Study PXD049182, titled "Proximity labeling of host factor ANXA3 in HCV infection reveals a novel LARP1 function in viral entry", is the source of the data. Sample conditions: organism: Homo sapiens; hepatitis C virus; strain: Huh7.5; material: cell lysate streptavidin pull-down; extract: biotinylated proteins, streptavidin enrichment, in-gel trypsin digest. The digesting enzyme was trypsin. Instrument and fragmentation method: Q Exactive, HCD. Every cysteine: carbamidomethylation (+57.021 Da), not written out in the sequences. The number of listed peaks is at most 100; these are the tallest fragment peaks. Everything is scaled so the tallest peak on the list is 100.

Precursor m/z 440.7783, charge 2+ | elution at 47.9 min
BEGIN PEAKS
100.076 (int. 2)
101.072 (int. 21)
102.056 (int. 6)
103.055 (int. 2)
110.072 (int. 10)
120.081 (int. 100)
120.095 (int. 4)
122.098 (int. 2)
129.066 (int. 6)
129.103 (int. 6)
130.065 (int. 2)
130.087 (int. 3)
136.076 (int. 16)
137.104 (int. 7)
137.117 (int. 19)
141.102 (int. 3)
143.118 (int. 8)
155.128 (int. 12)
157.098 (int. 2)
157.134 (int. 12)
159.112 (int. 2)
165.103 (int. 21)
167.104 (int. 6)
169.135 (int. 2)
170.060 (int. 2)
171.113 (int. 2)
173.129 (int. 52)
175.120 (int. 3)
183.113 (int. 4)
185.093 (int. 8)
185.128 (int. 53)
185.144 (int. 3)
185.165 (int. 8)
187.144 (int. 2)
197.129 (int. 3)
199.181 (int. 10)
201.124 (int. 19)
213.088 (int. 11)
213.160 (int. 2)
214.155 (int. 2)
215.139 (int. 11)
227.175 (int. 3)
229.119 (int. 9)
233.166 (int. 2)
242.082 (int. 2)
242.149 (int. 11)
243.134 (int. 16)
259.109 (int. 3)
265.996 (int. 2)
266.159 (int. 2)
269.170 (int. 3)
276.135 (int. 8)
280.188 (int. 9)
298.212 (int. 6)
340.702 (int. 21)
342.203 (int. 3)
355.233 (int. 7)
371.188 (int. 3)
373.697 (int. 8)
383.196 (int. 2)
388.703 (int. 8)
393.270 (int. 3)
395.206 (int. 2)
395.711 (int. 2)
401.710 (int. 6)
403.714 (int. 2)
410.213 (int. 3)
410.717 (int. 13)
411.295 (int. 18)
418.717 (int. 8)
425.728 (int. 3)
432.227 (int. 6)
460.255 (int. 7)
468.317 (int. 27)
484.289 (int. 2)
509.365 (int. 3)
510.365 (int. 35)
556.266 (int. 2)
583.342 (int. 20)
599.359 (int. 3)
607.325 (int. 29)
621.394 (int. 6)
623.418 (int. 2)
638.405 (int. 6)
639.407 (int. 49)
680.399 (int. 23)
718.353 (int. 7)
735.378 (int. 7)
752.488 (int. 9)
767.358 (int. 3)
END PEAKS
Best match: GAIEVLIR[Label:13C(6)15N(4)]
Assignment confidence: 99%
PTMs: a heavy SILAC label on R8
Formula: C33[13C]6H71N7[15N]4O11
Monoisotopic mass: 879.5417 Da
Error: +0.4 ppm
Share of listed intensity explained: 28%
Bonds covered: 6 of 7
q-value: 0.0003
Source protein: RNA-binding protein 25 (RBM25, P49756)
Position in protein: 209-216
Order taken from the database: G1-A2
Fragment annotation:
y1: 185.128
y2: 298.212
y3: 411.295
y4: 510.365
y5: 639.407
y6: 752.488
b2: 129.066
b3: 242.149
b4: 371.188
b6: 583.342
y5-H2O: 621.394
a2: 101.072
a3: 214.155
IEV internal: 342.203
immonium E: 102.056